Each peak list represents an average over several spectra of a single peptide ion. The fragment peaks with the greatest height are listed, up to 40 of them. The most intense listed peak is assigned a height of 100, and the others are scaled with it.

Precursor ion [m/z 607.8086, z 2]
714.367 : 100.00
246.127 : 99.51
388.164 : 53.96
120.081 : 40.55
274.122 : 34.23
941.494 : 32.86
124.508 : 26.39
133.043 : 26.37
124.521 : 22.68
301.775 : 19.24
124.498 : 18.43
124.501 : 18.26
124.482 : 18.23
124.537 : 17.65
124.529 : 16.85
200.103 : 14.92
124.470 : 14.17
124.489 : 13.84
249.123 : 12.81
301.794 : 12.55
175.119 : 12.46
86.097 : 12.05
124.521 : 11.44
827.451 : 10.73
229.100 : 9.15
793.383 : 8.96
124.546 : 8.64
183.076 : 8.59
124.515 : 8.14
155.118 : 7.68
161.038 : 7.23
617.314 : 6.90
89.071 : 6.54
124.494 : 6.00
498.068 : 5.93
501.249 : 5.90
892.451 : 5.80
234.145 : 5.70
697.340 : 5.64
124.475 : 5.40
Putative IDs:
#1 C[+57.0215]INLPGAQWR (confident, 99%)
Modified residues: carbamidomethylation on C1
Elemental formula: C53H83N17O14S
Bond coverage: 5 of 9
Order not shown by the fragments: C1-I2, G6-W9
Explained peaks:
175.119	y1
617.314	y5
714.367	y6
827.451	y7
941.494	y8
274.122	b2
388.164	b3
501.249	b4
697.340	y6-NH3
133.043	a1
246.127	a2
200.103	int(AQ)
86.097	imm. L/I

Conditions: Organism(s): Escherichia coli. Precursor fragmentation: HCD.